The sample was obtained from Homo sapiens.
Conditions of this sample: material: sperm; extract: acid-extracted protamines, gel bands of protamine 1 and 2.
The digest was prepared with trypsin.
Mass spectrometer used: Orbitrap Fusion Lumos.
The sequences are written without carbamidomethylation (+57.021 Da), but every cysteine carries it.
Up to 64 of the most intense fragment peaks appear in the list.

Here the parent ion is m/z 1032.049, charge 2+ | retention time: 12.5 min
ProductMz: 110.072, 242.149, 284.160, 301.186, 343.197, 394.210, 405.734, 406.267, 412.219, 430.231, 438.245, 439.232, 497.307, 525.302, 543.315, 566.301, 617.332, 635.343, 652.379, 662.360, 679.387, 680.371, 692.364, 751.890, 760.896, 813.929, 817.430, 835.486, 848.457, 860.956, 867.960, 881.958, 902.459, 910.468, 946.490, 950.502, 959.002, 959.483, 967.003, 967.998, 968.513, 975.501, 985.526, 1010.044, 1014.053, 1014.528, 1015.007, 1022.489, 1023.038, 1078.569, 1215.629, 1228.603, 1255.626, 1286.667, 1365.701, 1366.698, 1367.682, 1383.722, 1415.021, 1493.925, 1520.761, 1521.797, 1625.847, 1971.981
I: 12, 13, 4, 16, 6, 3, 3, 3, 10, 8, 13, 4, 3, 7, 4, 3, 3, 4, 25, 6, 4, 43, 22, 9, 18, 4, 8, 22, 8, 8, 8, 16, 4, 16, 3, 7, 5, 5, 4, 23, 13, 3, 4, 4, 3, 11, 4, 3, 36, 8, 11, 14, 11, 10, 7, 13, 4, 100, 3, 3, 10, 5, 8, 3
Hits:
1. LQTSLHPAHQDRLQHGPK (99%)
Mods: none
Calculated monoisotopic mass: 2062.0821 Da
Explained intensity: 81%
Source protein: Semenogelin-2 (SEMG2, Q02383)
Precursor neutral mass: 2062.083 Da
Residues whose order the peaks leave open: none
Marked peaks: 1383.72 -> y12; 680.37 -> b6; 1023.04 -> parent-H2O^2; 652.38 -> a6; 692.36 -> y12^2; 835.49 -> y7; 760.90 -> y13^2; 910.47 -> b16^2; 301.19 -> y3; 881.96 -> b15^2; 1228.60 -> b11; 1366.70 -> b12-H2O; 438.25 -> y4; 242.15 -> b2; 110.07 -> imm. H; 1215.63 -> y10; 1520.76 -> y13; 412.22 -> b4-H2O; 1286.67 -> y11; 751.89 -> y13-H2O^2; 848.46 -> b8; 817.43 -> y14^2; 1078.57 -> y9; 1625.85 -> b14; 860.96 -> y15^2; 430.23 -> b4; 525.30 -> b5-H2O; 950.50 -> y8; 1365.70 -> y12-H2O; 662.36 -> b6-H2O; 343.20 -> b3; 959.00 -> b17^2; 985.53 -> b9; 543.32 -> b5; 967.00 -> y17-NH3^2; 439.23 -> int(TSLH); 1367.68 -> b12-NH3; 902.46 -> y16-H2O^2; 284.16 -> y3-NH3; 679.39 -> y6; 975.50 -> y17^2; 566.30 -> y5